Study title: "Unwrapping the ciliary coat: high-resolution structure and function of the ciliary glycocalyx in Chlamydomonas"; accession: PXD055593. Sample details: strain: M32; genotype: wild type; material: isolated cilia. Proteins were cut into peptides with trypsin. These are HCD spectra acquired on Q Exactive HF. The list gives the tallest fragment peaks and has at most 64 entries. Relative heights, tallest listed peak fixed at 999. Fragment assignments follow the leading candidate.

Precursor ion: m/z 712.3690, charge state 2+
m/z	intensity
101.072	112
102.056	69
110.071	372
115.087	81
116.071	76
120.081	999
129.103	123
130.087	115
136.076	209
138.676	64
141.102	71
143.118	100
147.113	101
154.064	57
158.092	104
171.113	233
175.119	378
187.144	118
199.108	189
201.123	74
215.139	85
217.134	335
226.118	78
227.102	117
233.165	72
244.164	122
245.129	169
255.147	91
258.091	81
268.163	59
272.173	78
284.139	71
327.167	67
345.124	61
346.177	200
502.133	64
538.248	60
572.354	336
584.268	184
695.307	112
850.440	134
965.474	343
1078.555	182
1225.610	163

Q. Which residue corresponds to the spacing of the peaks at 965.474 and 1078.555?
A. The spacing of 113.081 matches leucine or isoleucine (L/I), whose residue mass is 113.084.

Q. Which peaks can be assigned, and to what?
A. {"101.072": "Q immonium", "120.081": "F immonium", "136.076": "Y immonium", "158.092": "y1-NH3", "171.113": "a2", "175.119": "y1", "199.108": "b2", "217.134": "PF-CO internal", "245.129": "PF internal", "346.177": "b3", "572.354": "y5", "850.440": "y7", "965.474": "y8", "1078.555": "y9"}

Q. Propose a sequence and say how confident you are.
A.
* TPFLDYDAVQVR - firm

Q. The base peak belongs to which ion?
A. Peak at m/z 120.081, assigned F immonium: the immonium ion of phenylalanine.